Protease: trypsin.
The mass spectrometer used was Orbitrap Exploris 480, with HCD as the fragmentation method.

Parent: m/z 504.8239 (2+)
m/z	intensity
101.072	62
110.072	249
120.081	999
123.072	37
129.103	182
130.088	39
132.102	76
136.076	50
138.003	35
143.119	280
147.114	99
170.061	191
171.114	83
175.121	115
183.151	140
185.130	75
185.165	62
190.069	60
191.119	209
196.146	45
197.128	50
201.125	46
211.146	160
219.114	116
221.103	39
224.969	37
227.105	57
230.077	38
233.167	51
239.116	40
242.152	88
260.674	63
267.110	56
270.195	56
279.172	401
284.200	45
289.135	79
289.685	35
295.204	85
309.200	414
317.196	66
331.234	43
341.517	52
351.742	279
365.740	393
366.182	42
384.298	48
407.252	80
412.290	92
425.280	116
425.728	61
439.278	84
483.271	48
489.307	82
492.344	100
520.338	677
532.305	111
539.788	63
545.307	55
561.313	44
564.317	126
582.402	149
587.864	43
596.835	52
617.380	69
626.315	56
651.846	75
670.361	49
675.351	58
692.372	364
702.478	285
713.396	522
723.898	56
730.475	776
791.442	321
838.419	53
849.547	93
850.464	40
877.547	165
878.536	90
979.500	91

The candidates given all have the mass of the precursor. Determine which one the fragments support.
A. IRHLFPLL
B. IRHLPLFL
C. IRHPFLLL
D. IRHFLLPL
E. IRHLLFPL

B, sequence IRHLPLFL. How many b and y ions match? 8 for A, 13 for B, 5 for C, 5 for D and 8 for E.

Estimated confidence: very likely
Marked peaks:
132.102,y1
279.172,y2
489.307,y4
270.195,b2
407.252,b3
520.338,b4
260.674,b4^2
617.380,b5
309.200,b5^2
730.475,b6
365.740,b6^2
877.547,b7
439.278,b7^2
878.536,y7-NH3
492.344,a4
702.478,a6
849.547,a7
183.151,int. LP-CO
211.146,int. LP
110.072,imm(H)
120.081,imm(F)